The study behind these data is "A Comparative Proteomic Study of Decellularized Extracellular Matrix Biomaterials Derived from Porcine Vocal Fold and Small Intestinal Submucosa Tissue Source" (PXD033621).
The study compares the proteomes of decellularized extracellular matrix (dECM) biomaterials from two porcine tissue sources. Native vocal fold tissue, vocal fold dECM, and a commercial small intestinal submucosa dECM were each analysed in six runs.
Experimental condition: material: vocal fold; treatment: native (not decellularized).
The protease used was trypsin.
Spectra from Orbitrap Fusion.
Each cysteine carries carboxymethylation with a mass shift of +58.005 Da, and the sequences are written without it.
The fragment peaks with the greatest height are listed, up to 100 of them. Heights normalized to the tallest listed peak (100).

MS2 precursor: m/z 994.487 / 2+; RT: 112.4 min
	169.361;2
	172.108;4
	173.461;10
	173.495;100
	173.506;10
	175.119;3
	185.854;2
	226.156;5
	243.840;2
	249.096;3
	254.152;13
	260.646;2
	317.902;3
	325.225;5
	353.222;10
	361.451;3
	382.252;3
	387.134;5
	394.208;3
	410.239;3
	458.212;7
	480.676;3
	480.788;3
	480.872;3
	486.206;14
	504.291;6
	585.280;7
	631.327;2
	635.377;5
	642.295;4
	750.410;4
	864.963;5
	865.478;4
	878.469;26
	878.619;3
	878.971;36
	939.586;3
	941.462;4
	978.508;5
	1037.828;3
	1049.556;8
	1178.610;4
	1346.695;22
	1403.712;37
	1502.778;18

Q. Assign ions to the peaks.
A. 635.38 (y5) | 750.41 (y6) | 978.51 (y8) | 1049.56 (y9) | 1178.61 (y10) | 1346.70 (y12) | 1403.71 (y13) | 1502.78 (y14) | 878.47 (y17^2) | 387.13 (b4) | 486.21 (b5) | 585.28 (b6) | 642.30 (b7) | 458.21 (a5) | 254.15 (int(PGV)) | 353.22 (int(PGVV)) | 410.24 (int(PGVVG)) | 878.97 (y17^2 13C)

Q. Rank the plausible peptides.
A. CAPGVVGPAEADIDFDIIK
Confidence: 99%